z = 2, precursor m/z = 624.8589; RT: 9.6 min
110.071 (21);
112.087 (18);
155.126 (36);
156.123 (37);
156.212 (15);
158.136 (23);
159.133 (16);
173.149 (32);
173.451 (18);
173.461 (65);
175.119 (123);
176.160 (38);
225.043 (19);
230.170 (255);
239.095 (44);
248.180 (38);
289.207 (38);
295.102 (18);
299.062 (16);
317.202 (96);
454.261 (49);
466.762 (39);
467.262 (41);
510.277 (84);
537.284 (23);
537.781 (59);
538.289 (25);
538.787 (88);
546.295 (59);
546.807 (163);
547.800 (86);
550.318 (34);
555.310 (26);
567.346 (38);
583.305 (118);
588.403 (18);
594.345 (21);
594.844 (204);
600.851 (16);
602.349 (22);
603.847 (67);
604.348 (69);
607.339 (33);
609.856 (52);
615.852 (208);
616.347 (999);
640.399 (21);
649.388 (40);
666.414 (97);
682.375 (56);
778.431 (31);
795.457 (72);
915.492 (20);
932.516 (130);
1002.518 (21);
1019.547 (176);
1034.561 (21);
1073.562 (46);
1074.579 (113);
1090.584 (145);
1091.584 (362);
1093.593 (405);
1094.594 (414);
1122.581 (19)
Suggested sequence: (tmt)-SHLIEHQR [moderate, 75%]
Fragment matches:
175.119  y1
682.375  y5
795.457  y6
932.516  y7
466.762  y7^2
317.202  b1
454.261  b2
567.346  b3
1074.579  b7
778.431  y6-17
915.492  y7-17
289.207  a1
615.852  prec-18^2
616.347  prec-17^2
110.071  imm H
112.087  imm R-17
230.170  intact tag
467.262  y7^2 M+1

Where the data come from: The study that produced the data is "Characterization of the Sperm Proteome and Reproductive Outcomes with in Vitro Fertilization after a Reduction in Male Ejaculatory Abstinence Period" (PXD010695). Sample species: Homo sapiens. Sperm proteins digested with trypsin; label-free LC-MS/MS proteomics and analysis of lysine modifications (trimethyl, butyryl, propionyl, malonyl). Sample details: material: sperm from semen; clinical group: normal. Peptides were produced with trypsin as the protease. Data were collected with HCD fragmentation on Orbitrap Fusion.